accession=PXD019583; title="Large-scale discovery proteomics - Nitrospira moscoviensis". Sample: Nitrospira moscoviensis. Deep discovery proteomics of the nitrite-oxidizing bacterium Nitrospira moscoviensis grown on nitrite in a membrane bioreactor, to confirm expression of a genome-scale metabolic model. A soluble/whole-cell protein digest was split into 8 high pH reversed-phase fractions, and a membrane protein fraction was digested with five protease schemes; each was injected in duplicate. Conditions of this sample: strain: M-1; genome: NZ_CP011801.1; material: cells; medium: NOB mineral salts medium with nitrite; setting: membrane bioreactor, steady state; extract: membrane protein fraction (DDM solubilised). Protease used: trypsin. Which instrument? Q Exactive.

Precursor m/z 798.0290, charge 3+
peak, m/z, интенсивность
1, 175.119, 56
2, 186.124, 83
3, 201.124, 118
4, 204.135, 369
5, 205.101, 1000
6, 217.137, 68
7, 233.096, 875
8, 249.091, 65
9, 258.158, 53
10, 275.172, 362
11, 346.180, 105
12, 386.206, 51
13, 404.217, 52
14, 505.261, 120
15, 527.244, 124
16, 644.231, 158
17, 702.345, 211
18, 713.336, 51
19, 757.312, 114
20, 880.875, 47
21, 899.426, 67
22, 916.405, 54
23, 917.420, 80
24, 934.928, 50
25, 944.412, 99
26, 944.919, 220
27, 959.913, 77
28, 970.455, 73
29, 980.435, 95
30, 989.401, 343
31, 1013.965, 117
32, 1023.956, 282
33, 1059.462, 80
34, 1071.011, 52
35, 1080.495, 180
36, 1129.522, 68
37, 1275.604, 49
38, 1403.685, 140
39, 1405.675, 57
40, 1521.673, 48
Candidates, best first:
1) TMISAGGYADTRPVESNDTEAGK with a sodium ion in place of a proton (+21.982 Da) (unlocalised)	weak
Observed mass: 2391.065 Da
Assignments:
ion	m/z
y2	204.135
y3	275.172
y4	404.217
y5	505.261
y13	1403.685
y13(2+)	702.345
y17(2+)	916.405
y18(2+)	944.919
y19(2+)	980.435
y20(2+)	1023.956
y21(2+)	1080.495
b2	233.096
b3	346.180
b10	989.401
b18(2+)	944.412
b20(2+)	1059.462
y2-H2O	186.124
y4-H2O	386.206
b14-NH3(2+)	713.336
a2	205.101
int(IS)	201.124
int(TR)	258.158
int(PVESN)	527.244